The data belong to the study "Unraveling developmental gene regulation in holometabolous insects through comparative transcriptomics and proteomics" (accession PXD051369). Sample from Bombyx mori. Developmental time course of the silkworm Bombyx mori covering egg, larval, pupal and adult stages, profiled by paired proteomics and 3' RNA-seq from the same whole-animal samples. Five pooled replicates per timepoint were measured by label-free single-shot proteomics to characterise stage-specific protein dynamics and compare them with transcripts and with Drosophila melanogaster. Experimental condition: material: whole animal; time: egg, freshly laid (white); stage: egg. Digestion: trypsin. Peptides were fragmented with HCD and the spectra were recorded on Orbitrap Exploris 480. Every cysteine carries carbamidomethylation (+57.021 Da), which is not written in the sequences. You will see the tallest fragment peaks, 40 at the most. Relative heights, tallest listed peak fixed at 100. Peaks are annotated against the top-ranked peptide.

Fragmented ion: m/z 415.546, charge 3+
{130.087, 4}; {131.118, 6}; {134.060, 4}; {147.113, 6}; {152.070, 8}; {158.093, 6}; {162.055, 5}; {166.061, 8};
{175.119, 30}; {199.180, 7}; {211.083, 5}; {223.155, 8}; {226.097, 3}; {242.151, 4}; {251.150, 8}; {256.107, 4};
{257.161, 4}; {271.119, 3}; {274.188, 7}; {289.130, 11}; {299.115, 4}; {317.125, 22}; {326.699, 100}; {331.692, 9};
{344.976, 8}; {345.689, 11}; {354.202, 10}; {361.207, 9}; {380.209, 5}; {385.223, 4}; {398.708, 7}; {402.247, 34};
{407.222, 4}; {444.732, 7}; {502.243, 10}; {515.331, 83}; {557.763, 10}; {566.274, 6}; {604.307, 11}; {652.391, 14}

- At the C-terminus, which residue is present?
  R (arginine).

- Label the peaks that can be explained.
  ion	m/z
y1 +R	175.119
y6²⁺	380.209
y7²⁺ +E	444.732
y8²⁺ +D	502.243
y9²⁺ +Q	566.274
b2 +LQ	242.151
y1-NH3	158.093
y9-NH3²⁺	557.763

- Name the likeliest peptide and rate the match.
  LQDEVEEARR (confidence 99%)

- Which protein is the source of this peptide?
  Moesin/ezrin/radixin homolog 1 (A0A8R1WN82), residues 441 to 450; number of other genes with the same peptide: 1.

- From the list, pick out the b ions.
  b2.

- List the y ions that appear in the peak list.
  y1, y6, y7, y8 and y9.

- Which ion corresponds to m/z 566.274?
  Peak m/z 566.274 -> y9²⁺: the last 9 residues (QDEVEEARR), charge 2+.